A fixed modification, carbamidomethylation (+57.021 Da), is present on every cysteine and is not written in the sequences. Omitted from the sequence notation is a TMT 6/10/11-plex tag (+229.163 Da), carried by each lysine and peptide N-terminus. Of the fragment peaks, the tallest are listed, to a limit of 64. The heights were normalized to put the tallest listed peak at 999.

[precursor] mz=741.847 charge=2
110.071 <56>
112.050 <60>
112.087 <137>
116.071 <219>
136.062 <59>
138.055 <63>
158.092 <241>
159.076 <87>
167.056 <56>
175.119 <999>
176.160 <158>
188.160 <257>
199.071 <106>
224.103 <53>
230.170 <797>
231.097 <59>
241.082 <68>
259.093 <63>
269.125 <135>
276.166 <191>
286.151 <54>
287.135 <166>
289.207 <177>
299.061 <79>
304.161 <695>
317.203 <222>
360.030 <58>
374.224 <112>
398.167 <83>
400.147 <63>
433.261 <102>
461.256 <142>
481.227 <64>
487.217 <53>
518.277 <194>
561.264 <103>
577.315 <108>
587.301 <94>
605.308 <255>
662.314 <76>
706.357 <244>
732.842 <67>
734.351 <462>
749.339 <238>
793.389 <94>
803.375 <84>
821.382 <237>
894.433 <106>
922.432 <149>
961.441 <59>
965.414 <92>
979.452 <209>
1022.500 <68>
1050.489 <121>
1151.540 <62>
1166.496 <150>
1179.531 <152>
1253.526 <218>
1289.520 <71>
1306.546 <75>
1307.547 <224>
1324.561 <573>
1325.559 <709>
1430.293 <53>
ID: SGSGSESTGAEER (prob. 99%)
Elemental formula: C54[13C]4H96N17[15N]O27 | Theoretical neutral mass: 1481.6797 Da | Share of listed intensity explained: 67% | Cleavages seen: 12 of 12 | From protein: E3 ubiquitin-protein ligase TRIP12 (TRIP12, Q14669) | Taxon: Homo sapiens | Precursor neutral mass: 1481.679 Da | Order not fixed by the main ion series: none
Peak annotations: 175.119 is y1+, 304.161 is y2+, 561.264 is y5+, 662.314 is y6+, 749.339 is y7+, 965.414 is y9+, 1166.496 is y12+, 317.203 is b1+, 374.224 is b2+, 461.256 is b3+, 518.277 is b4+, 605.308 is b5+, 734.351 is b6+, 821.382 is b7+, 922.432 is b8+, 979.452 is b9+, 1050.489 is b10+, 1179.531 is b11+, 158.092 is y1-NH3+, 286.151 is y2-H2O+, 287.135 is y2-NH3+, 487.217 is y4-NH3+, 587.301 is b5-H2O+, 803.375 is b7-H2O+, 961.441 is b9-H2O+, 289.207 is a1+, 433.261 is a3+, 577.315 is a5+, 706.357 is a6+, 793.389 is a7+, 894.433 is a8+, 1022.500 is a10+, 1151.540 is a11+, 732.842 is p-H2O++, 159.076 is internal TG, 231.097 is internal EE-CO, 241.082 is internal EE-H2O, 259.093 is internal EE, 112.087 is imm. R-NH3, 230.170 is intact tag

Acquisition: The sample is from Homo sapiens. Recorded for this sample: strain: KKU-100; material: biliary tract cancer cells; extract: whole proteome. Digestion protease: trypsin. The mass spectrometer was Q Exactive.